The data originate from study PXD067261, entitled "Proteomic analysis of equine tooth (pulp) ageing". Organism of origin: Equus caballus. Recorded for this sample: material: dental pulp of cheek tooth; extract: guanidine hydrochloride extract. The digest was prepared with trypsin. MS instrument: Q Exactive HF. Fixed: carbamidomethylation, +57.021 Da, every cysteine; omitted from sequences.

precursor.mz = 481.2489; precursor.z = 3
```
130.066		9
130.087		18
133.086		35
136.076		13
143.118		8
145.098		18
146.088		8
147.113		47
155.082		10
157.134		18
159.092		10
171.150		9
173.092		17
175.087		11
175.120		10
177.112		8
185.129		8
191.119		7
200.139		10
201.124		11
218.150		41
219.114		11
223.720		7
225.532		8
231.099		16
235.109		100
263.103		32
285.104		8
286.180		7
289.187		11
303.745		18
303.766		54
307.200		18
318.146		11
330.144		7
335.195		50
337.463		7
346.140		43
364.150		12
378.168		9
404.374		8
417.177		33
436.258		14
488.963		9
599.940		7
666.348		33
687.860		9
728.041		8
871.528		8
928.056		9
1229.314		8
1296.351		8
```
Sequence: DFTAIDLTEFAAK (confidence 0.99)
PTMs: none | Molecular formula: C66H100N14O22 | Precursor mass error: +7.8 ppm | Matched intensity: 57% | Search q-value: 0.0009 | Measured neutral mass: 1440.725 Da
Peak labels:
```
130.066		9 (?)
130.087		18 (y1-NH3)
133.086		35 (?)
136.076		13 (?)
143.118		8 (?)
145.098		18 (y3(2+))
146.088		8 (?)
147.113		47 (y1)
155.082		10 (TA-H2O internal)
157.134		18 (AI-CO internal)
159.092		10 (?)
171.150		9 (?)
173.092		17 (TA internal)
175.087		11 (?)
175.120		10 (?)
177.112		8 (?)
185.129		8 (AI internal)
191.119		7 (FA-CO internal)
200.139		10 (y2-H2O)
201.124		11 (y2-NH3)
218.150		41 (y2)
219.114		11 (FA internal)
223.720		7 (?)
225.532		8 (?)
231.099		16 (TE internal)
235.109		100 (a2)
263.103		32 (b2)
285.104		8 (?)
286.180		7 (?)
289.187		11 (y3)
303.745		18 (?)
303.766		54 (?)
307.200		18 (?)
318.146		11 (?)
330.144		7 (?)
335.195		50 (?)
337.463		7 (?)
346.140		43 (b3-H2O)
364.150		12 (b3)
378.168		9 (TEF internal)
404.374		8 (?)
417.177		33 (b4-H2O)
436.258		14 (y4)
488.963		9 (?)
599.940		7 (?)
666.348		33 (y6)
687.860		9 (?)
728.041		8 (?)
871.528		8 (?)
928.056		9 (?)
1229.314		8 (?)
1296.351		8 (?)
```